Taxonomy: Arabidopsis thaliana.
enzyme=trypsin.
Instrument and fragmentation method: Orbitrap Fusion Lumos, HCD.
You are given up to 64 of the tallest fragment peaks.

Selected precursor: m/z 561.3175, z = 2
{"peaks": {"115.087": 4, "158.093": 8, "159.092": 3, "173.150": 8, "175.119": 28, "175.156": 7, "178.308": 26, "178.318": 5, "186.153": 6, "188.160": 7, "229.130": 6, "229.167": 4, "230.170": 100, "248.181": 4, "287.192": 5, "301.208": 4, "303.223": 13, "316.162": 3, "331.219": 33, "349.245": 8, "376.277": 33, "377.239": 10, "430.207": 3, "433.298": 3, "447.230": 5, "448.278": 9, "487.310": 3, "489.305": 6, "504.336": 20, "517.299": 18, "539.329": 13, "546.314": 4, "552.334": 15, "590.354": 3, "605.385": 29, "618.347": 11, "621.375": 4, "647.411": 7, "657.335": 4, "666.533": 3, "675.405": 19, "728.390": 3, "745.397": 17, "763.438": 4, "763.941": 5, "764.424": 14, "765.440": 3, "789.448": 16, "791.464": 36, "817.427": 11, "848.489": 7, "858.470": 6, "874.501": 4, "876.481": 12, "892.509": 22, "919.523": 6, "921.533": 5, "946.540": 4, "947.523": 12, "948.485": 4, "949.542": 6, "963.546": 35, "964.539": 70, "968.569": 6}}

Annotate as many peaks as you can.
y1 at 175.119, y4 at 447.230, y7 at 745.397, b1 at 377.239, b2 at 448.278, b4 at 675.405, b5 at 789.448, b6 at 876.481, b7 at 947.523, y1-NH3 at 158.093, y2-NH3 at 229.130, y3-NH3 at 316.162, y4-NH3 at 430.207, y6-NH3 at 657.335, b6-H2O at 858.470, a1 at 349.245, a4 at 647.411, a6 at 848.489, a7 at 919.523, whole tag at 230.170

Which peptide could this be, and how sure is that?
(+229.16)-FANINSAR 99%

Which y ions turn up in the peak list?
y1, y4 and y7.

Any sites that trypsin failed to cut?
No.